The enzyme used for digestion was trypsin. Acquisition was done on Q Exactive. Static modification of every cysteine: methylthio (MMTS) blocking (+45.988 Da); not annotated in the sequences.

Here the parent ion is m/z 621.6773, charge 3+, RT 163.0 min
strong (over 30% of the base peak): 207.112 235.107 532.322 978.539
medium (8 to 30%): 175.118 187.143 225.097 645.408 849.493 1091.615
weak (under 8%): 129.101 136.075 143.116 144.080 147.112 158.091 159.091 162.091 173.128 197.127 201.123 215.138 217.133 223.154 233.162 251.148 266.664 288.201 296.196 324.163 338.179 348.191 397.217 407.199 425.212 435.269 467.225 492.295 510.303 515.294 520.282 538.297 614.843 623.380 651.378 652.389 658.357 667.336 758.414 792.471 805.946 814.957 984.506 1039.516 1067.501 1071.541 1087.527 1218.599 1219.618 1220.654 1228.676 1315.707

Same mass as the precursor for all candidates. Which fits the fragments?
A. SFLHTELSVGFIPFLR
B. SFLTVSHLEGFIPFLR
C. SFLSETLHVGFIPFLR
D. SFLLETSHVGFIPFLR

Result: B, SFLTVSHLEGFIPFLR.

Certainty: 0.99
Explained peaks: 158.09: y1-17 | 173.13: internal TV-28 | 175.12: y1 | 187.14: internal LT-28 | 197.13: internal LT-18 | 201.12: internal TV | 207.11: a2 | 215.14: internal LT | 223.15: internal HL-28 | 225.10: internal SH | 235.11: b2 | 251.15: internal HL | 266.66: y4(2+) | 288.20: y2 | 324.16: internal VSH | 338.18: internal SHL | 348.19: b3 | 425.21: internal TVSH | 435.27: y3 | 467.23: internal SHLE | 515.29: y4-17 | 532.32: y4 | 614.84: y10(2+) | 645.41: y5 | 658.36: y11(2+) | 758.41: y13(2+) | 792.47: y6 | 805.95: y14-18(2+) | 814.96: y14(2+) | 849.49: y7 | 978.54: y8 | 1071.54: b10 | 1091.62: y9 | 1218.60: b11 | 1228.68: y10 | 1315.71: y11